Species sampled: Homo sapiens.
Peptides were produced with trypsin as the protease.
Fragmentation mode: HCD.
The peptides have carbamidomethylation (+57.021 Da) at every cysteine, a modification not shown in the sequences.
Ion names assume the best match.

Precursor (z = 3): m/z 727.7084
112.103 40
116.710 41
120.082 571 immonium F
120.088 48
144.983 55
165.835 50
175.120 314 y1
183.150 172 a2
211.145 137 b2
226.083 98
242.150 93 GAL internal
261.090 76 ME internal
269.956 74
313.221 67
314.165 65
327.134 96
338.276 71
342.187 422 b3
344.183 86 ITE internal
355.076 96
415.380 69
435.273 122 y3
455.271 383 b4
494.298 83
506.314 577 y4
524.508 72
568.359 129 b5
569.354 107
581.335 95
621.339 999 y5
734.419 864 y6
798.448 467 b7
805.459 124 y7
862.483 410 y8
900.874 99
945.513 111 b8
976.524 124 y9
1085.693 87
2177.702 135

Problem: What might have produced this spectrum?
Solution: PIMIITEFMENGALDAFLR
Posterior probability: 0.99

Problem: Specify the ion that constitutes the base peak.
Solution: Peak m/z 621.339 -> y5: the last 5 residues (DAFLR), charge 1+.

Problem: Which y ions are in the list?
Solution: y1, y3, y4, y5, y6, y7, y8 and y9.